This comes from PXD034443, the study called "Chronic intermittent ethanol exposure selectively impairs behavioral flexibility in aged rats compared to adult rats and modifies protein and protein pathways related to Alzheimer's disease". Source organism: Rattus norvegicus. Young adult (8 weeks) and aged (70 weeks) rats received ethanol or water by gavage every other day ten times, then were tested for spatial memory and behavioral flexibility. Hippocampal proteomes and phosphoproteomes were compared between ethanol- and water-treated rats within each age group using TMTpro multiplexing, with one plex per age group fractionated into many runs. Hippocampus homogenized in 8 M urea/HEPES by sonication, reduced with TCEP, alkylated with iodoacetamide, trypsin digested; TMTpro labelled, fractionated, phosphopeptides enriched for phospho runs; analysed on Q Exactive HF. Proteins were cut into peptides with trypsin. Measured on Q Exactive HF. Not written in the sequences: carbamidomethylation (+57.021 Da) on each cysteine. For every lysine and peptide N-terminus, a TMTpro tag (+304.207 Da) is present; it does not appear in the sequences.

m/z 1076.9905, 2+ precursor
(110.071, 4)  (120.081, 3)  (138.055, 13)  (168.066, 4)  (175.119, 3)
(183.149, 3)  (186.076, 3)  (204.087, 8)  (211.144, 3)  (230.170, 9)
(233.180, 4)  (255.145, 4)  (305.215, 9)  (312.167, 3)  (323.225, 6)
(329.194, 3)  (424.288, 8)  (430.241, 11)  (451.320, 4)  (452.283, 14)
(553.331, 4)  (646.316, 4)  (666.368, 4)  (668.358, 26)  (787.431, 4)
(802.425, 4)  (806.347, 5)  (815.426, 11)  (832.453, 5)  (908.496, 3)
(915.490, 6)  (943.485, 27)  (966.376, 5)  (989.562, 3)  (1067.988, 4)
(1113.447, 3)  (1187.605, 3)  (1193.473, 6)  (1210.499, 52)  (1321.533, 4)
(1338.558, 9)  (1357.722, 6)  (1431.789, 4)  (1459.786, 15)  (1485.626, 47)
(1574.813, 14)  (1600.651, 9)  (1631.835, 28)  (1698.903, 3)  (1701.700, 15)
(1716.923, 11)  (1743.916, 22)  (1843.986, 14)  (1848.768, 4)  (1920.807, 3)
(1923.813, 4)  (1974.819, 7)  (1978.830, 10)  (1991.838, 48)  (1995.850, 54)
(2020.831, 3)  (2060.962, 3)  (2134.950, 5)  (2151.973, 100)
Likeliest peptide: FTDFQPFCCSETGPR 99%
PTMs: only the fixed ones
Calculated monoisotopic mass: 2151.9679 Da
Intensity explained: 41%
Bonds covered: 12 of 14
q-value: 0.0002
Taxon: Rattus norvegicus
Observed mass: 2151.966 Da
Order taken from the database: S10-E11, G13-P14
Assigned peaks: 1210.499 is y10; 1485.626 is y12; 943.485 is b5; 668.358 is b3; 1701.700 is y14; 452.283 is b1; 430.241 is y4; 815.426 is b4; 1338.558 is y11; 305.215 is intact tag; 1600.651 is y13; 424.288 is a1; 915.490 is a5; 1193.473 is y10-NH3; 966.376 is y8; 806.347 is y7; 553.331 is b2; 1321.533 is y11-NH3; 255.145 is y2-NH3; 787.431 is a4; 646.316 is y6; 1067.988 is parent-H2O++; 329.194 is y3; 1113.447 is y9; 175.119 is y1; 312.167 is y3-NH3; 120.081 is imm(F); 1187.605 is b7